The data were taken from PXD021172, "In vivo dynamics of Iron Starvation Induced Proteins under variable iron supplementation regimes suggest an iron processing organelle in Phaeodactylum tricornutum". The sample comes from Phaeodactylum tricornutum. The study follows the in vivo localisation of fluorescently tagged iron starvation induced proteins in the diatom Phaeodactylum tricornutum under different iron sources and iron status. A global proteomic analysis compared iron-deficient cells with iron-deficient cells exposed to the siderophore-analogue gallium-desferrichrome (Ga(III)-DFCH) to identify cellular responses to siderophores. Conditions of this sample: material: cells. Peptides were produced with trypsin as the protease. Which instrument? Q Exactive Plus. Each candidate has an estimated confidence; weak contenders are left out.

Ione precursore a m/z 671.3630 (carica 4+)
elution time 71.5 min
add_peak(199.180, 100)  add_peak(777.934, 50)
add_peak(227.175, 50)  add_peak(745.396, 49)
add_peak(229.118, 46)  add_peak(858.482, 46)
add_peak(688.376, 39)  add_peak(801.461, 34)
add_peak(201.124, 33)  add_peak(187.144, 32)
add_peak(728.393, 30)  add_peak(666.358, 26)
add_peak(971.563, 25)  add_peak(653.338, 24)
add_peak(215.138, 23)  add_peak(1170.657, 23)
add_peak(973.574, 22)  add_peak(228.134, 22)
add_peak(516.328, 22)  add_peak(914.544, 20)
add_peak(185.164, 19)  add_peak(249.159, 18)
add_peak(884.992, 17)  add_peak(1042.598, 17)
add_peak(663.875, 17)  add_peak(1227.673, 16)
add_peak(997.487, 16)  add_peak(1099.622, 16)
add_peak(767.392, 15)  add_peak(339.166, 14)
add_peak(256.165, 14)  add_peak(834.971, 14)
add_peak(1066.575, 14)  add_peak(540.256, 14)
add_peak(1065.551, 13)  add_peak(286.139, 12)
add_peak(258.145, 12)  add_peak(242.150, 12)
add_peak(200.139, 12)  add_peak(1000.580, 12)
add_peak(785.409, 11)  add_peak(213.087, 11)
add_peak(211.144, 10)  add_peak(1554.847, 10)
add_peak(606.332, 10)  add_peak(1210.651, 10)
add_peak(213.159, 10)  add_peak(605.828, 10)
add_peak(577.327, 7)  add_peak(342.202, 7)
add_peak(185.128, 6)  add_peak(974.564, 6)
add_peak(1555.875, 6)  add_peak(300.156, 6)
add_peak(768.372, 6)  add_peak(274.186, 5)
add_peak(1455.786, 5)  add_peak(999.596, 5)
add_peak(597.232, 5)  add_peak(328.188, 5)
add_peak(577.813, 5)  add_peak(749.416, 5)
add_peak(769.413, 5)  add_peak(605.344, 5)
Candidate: IILDDNTETIVEVQQLLGD[Carbamidomethyl]NKVR
Est. probability: 85%
Close rivals: none
Modified residues: carbamidomethylation on D19; Calculated monoisotopic mass: 2681.4236 Da; Mass error: -0.3 ppm; Share of listed intensity explained: 70%; Bond coverage: 14 of 22; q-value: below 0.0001; Source protein: ATP synthase subunit beta, chloroplastic (atpB, A0T0D2); Measured neutral mass: 2681.423 Da; Order taken from the database: L3-T7, T9-I10, N20-K21, V22-R23
Explained peaks:
a2	199.180
y13 2+	777.934
b2	227.175
y6	745.396
int(LD)	229.118
y7	858.482
y5	688.376
int(LD-CO)	201.124
int(TI-CO)	187.144
y12 2+	728.393
b6-H2O	666.358
y8	971.563
int(TI)	215.138
int(VQ)	228.134
y4	516.328
int(IV-CO)	185.164
y15 2+	884.992
y11 2+	663.875
y10	1227.673
b9-H2O	997.487
y9	1099.622
b7-H2O	767.392
int(QL)	242.150
int(VQ-CO)	200.139
b7	785.409
y13	1554.847
y10-NH3 2+ isotope	606.332
y10-NH3	1210.651
int(IV)	213.159
y10-NH3 2+	605.828
int(ILD)	342.202
b7-NH3	768.372
y2	274.186
b13	1455.786
int(VEV)	328.188
y13-NH3 2+	769.413
y10-H2O 2+	605.344